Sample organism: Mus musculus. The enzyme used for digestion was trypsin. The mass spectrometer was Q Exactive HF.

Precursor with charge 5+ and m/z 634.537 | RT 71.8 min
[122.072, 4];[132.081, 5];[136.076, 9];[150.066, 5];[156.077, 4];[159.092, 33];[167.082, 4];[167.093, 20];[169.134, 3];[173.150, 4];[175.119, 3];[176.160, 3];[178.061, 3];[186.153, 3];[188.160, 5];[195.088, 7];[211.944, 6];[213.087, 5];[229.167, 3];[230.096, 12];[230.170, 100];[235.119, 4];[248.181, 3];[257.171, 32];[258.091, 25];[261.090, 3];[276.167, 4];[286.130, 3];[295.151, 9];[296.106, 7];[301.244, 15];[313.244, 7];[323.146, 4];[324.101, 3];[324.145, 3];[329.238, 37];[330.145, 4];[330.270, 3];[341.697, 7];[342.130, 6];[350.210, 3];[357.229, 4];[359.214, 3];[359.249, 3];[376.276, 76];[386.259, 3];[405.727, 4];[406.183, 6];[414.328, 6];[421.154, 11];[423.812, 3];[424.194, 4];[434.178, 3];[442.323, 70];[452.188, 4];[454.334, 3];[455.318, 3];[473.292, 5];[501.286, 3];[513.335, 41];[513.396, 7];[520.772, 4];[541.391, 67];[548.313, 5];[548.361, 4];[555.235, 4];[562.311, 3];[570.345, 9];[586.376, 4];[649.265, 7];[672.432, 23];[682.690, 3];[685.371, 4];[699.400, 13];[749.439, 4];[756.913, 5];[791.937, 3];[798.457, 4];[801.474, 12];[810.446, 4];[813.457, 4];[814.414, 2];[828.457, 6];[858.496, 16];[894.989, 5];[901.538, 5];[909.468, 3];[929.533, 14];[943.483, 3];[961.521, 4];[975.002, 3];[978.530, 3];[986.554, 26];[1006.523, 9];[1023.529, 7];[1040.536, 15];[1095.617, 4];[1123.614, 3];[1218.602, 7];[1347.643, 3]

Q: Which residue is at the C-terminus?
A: Lysine, K.

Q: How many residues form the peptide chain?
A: The peptide is 21 residues long.

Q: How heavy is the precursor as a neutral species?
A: Result 3167.649 Da; calc: (m/z − 1.00728) × 5.

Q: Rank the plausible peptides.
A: [TMT6plex]-VLVMEGAGHPC[Carbamidomethyl]YLDK[TMT6plex]PDEWHK[TMT6plex] (confidence 99%)

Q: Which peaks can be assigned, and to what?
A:
y1	376.276
y2	513.335
y2(2+)	257.171
y3(2+)	350.210
y4	828.457
y5	943.483
y6	1040.536
y6(2+)	520.772
y8(2+)	756.913
y9(2+)	813.457
y10(2+)	894.989
y11(2+)	975.002
y12(2+)	1023.529
y12(3+)	682.690
b1	329.238
b2	442.323
b3	541.391
b4	672.432
b5	801.474
b6	858.496
b7	929.533
b8	986.554
b9	1123.614
b9(2+)	562.311
y1-NH3	359.249
y3-NH3(2+)	341.697
y4-H2O	810.446
y4-H2O(2+)	405.727
a1	301.244
a2	414.328
a3	513.396
a7	901.538
a9	1095.617
internal GH-CO	167.093
internal GH	195.088
internal PD	213.087
internal PC[Carbamidomethyl]-CO	230.096
internal HP	235.119
internal PC[Carbamidomethyl]	258.091
internal ME	261.090
internal C[Carbamidomethyl]Y-CO	296.106
internal GAGH	323.146
internal C[Carbamidomethyl]Y	324.101
internal WH	324.145
internal PDE	342.130
internal PC[Carbamidomethyl]Y	421.154
internal K[TMT6plex]P	455.318
internal DK[TMT6plex]	473.292
internal DK[TMT6plex]P	570.345
internal LDK[TMT6plex]	586.376
internal PC[Carbamidomethyl]YLD	649.265
internal DK[TMT6plex]PD	685.371
internal YLDK[TMT6plex]	749.439
internal PC[Carbamidomethyl]YLDK[TMT6plex]	1006.523
imm(Y)	136.076
imm(W)	159.092
whole tag	230.170

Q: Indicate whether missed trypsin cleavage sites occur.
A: The peptide contains none.

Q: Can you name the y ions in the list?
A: y1, y2, y3, y4, y5, y6, y8, y9, y10, y11 and y12.

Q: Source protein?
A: Putative protein-lysine deacylase ABHD14B (Abhd14b, Q8VCR7), residues 180 to 200.

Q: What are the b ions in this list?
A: b1, b2, b3, b4, b5, b6, b7, b8 and b9.